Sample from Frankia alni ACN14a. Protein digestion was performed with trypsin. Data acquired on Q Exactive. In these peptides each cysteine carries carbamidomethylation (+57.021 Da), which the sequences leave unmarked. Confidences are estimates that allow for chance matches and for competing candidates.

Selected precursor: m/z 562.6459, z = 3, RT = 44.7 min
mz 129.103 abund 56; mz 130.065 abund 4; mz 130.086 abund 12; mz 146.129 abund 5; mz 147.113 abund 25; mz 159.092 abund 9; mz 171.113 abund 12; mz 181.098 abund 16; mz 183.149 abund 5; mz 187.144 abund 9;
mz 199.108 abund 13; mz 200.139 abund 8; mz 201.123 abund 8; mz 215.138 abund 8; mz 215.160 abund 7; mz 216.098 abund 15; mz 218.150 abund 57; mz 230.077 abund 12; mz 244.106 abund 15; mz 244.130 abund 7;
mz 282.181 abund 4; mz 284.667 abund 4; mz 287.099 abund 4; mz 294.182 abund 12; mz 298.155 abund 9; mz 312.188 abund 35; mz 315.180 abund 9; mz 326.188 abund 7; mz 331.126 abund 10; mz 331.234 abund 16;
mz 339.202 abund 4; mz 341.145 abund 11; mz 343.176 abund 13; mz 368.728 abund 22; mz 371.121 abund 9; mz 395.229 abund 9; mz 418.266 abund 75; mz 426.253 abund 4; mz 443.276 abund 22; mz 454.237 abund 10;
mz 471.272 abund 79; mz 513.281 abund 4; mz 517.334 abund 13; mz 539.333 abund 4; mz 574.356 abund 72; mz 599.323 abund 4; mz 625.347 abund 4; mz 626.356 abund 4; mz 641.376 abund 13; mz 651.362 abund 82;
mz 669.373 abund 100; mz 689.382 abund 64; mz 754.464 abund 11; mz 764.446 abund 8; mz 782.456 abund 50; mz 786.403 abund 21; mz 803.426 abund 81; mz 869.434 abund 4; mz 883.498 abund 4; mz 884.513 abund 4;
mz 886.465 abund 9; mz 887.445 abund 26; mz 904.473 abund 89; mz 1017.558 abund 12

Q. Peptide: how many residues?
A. Length: 16 residues.

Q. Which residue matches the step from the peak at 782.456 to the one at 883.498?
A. The two peaks differ by 101.042; this matches threonine (T), residue mass 101.048.

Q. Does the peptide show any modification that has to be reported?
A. No, none to report.

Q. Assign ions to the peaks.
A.
| m/z | ion |
|---|---|
| 147.11 | y1 +K |
| 218.15 | y2 +A |
| 331.23 | y3 +I |
| 418.27 | y4 +S |
| 517.33 | y5 +V |
| 574.36 | y6 +G |
| 689.38 | y7 +D |
| 803.43 | y8 +N |
| 904.47 | y9 +T |
| 1017.56 | y10 +I |
| 315.18 | b2 +KW |
| 471.27 | b4 +GV |
| 284.67 | b5 2+ +P |
| 669.37 | b6 +T |
| 782.46 | b7 +I |
| 883.50 | b8 +T |
| 129.10 | y1-H2O |
| 130.09 | y1-NH3 |
| 200.14 | y2-H2O |
| 201.12 | y2-NH3 |
| 786.40 | y8-NH3 |
| 886.47 | y9-H2O |
| 887.45 | y9-NH3 |
| 599.32 | y12-H2O 2+ |
| 298.16 | b2-NH3 |
| 651.36 | b6-H2O |
| 326.19 | b6-H2O 2+ |
| 764.45 | b7-H2O |
| 443.28 | a4 |
| 641.38 | a6 |
| 754.46 | a7 |
| 171.11 | PT-CO internal |
| 181.10 | PT-H2O internal |
| 187.14 | TI-CO internal |
| 199.11 | PT internal |
| 215.14 | TI internal |
| 216.10 | TN internal |
| 230.08 | ND internal |
| 244.11 | WG internal |
| 244.13 | GVS internal |
| 287.10 | NDG internal |
| 331.13 | TND internal |
| 343.18 | WGV internal |
| 159.09 | Imm-W |

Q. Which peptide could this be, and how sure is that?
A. KWGVPTITNDGVSIAK
ID confidence: 99%

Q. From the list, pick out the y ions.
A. y1, y2, y3, y4, y5, y6, y7, y8, y9 and y10.

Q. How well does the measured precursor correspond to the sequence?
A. Calculation gives m/z 562.6455, hence an error of +0.6 ppm.

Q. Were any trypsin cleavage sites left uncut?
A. Yes: after K1 (1 in all).

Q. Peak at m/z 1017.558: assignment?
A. The annotation at m/z 1017.558 is y10, which stands for the last 10 residues (ITNDGVSIAK), charge 1+.